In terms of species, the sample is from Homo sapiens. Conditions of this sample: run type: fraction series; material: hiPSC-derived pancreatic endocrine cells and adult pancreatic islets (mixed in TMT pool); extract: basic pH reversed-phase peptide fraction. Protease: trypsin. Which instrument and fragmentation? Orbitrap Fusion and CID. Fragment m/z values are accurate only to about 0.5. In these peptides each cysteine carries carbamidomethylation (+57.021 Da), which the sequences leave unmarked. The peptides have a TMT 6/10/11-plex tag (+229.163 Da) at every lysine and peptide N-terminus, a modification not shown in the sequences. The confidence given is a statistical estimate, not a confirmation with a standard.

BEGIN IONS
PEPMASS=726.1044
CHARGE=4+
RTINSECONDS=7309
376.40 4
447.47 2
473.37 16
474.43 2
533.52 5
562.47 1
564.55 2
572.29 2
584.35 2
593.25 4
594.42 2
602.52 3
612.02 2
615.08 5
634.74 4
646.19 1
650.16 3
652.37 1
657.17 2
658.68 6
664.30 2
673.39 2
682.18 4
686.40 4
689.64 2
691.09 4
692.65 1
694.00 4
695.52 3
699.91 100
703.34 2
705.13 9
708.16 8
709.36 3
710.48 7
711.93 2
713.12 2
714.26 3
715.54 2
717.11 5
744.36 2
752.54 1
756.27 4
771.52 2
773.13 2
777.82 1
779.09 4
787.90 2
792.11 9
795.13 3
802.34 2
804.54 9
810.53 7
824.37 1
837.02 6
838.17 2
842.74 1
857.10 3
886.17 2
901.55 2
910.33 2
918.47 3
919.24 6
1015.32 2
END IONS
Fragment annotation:
m/z 376.40: y1
m/z 473.37: y2
m/z 474.43: y2 13C
m/z 686.40: y4
m/z 708.16: b10²⁺
m/z 795.13: y12²⁺
Possible identities:
#1 VFCNM(ox)ETGETCVYPNPANVPK - 0.90
Mods: oxidation on M5 | Calculated monoisotopic mass: 2900.3913 Da | Mass error: -1.0 ppm | Matched intensity: 12% | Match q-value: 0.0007 | Source protein: Collagen alpha-1(II) chain (COL2A1, P02458) | Protein positions: 1313-1333 | Organism: Homo sapiens | Observed mass: 2900.388 Da